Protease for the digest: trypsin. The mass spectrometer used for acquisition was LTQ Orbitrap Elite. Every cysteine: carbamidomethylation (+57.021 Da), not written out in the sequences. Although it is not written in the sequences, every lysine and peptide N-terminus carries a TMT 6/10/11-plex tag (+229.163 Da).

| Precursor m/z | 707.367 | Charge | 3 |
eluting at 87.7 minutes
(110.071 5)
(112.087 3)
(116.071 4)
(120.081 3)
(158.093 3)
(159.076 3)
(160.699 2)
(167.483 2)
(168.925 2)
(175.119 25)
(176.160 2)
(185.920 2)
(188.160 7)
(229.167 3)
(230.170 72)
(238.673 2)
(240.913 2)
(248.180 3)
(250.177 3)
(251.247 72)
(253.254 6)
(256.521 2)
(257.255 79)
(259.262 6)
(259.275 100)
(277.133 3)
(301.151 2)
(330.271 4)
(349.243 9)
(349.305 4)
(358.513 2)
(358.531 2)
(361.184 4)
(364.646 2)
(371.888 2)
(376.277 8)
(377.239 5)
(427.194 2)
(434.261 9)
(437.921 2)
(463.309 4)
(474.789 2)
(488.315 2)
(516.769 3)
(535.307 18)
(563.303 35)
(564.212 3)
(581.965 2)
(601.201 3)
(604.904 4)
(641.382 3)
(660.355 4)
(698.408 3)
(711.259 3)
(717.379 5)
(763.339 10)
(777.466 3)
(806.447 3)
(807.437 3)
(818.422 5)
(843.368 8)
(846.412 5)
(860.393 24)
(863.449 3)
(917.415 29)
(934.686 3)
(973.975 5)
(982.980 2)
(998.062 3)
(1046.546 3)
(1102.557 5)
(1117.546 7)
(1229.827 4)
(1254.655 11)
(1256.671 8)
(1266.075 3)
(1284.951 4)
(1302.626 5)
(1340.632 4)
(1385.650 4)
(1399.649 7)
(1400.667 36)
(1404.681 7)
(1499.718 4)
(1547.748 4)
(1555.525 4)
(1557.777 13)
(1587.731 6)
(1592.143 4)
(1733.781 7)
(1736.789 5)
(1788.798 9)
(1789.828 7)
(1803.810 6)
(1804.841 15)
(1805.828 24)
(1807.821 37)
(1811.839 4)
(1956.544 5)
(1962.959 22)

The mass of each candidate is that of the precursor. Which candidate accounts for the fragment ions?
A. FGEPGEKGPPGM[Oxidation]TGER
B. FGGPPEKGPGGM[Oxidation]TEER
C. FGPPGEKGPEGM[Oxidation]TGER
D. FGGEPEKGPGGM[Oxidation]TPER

A, peptide FGEPGEKGPPGM[Oxidation]TGER. How many b and y ions does each candidate match? 12 for A, 3 for B, 4 for C and 8 for D.

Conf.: 98%
What each peak is: immonium R-NH3 = 112.087, immonium F = 120.081, y1-NH3 = 158.093, y1 = 175.119, whole tag = 230.170, a1 = 349.243, y3 = 361.184, b1 = 377.239, b2 = 434.261, a3 = 535.307, b3 = 563.303, int(PGEK) = 641.382, b4 = 660.355, int(PGEKG) = 698.408, b5 = 717.379, y7 = 763.339, a6 = 818.422, y8-NH3 = 843.368, b6 = 846.412, y8 = 860.393, y9 = 917.415, y10-H2O = 1256.671, y13 = 1557.777